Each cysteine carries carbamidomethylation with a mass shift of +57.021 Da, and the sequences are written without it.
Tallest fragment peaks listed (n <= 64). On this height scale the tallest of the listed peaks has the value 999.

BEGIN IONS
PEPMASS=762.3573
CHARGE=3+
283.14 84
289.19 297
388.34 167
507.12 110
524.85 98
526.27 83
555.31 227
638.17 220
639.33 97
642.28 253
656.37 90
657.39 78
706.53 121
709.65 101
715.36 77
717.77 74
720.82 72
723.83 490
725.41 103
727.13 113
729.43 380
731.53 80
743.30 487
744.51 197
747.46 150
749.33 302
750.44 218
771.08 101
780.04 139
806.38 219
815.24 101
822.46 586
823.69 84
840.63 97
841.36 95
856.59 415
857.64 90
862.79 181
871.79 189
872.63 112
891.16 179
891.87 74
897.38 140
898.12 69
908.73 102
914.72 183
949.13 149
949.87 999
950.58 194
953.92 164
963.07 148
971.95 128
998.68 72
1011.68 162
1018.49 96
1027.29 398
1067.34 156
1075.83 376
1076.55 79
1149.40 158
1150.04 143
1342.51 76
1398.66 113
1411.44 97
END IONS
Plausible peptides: {"ENVSLLAEDLEESLTSS[+79.9663]VGGR": "favoured", "ENVSLLAEDLEESLTS[+79.9663]SVGGR": "outside chance"}
The fragments leave the site open.
From protein: Nuclear pore complex protein Nup133 (Nup133, Q8R0G9) | Location: 476-496 | Protein's organism: Mus musculus
Matched peaks, assuming the first:
- y3, 289.19
- y4, 388.34
- b5-NH3, 526.27
- y5, 555.31
- y6, 642.28
- b6, 656.37
- b13-H2O 2+ or y13-H2O 2+, 706.53
- y7-H2O, 725.41
- p-H3PO4 3+, 729.43
- y7, 743.30
- y14-H2O 2+, 771.08
- y14 2+, 780.04
- y15 2+, 815.24
- b15 2+, 822.46
- y8 or b8, 856.59
- y16 2+, 871.79
- b17 2+, 949.87
- y18 2+, 971.95
- b19-H2O 2+, 1018.49
- b19 2+, 1027.29
- b12, 1342.51

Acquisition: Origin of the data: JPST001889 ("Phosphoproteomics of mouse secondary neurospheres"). Species: Mus musculus. Recorded for this sample: material: secondary neurospheres (neural stem cells). Proteolysis was carried out with trypsin. Measurements were performed with LTQ Orbitrap as the instrument. Fragment tolerance: 0.5 m/z.